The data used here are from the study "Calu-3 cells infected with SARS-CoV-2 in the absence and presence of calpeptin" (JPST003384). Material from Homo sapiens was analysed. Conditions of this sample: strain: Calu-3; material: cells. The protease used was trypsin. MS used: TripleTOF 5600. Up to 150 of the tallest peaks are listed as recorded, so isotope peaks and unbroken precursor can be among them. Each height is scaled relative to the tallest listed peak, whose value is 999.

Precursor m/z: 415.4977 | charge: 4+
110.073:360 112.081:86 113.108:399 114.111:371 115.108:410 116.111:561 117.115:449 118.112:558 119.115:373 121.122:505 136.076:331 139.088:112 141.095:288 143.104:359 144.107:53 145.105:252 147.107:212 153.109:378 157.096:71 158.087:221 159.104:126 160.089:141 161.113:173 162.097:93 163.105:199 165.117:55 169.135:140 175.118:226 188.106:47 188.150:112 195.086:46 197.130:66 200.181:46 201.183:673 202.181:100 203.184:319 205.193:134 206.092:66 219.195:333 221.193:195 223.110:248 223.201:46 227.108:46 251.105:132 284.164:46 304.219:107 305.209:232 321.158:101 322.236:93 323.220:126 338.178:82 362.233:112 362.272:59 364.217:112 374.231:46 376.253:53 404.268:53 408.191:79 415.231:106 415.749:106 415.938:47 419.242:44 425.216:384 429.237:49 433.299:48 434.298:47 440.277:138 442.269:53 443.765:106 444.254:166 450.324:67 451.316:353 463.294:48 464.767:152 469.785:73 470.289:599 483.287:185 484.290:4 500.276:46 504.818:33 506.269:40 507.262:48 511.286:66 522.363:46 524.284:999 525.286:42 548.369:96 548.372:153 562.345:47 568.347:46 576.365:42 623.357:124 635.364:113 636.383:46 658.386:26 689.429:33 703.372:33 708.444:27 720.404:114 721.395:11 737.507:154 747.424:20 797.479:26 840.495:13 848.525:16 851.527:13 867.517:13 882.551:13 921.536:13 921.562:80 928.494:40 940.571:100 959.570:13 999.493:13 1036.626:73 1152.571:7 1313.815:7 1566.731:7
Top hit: (+304.21)-K(+304.21)SDPVVSYR [confident]
Modifications: an iTRAQ 8-plex tag on the N-terminus and an iTRAQ 8-plex tag on K1
Theoretical neutral mass: 1657.9613 Da
Precursor mass error: +0.2 ppm
Explained intensity: 42%
Bond coverage: 7 of 8
Organism: Homo sapiens
Fragment ions:
m/z 524.284: y4+
m/z 470.289: b3++
m/z 116.111: reporter
m/z 118.112: reporter
m/z 121.122: reporter
m/z 117.115: reporter
m/z 115.108: reporter
m/z 113.108: reporter
m/z 425.216: y3+
m/z 119.115: reporter
m/z 114.111: reporter
m/z 136.076: imm Y
m/z 175.118: y1+
m/z 737.507: b1+
m/z 623.357: y5+
m/z 720.404: y6+
m/z 321.158: y2-NH3+
m/z 338.178: y2+
m/z 921.562: b3-H2O+
m/z 408.191: y3-NH3+
m/z 1036.626: b4+
m/z 404.268: b2-NH3++
m/z 507.262: y4-NH3+
m/z 568.347: b5++
m/z 525.286: y4+ isotope
m/z 506.269: y4-H2O+
m/z 703.372: y6-NH3+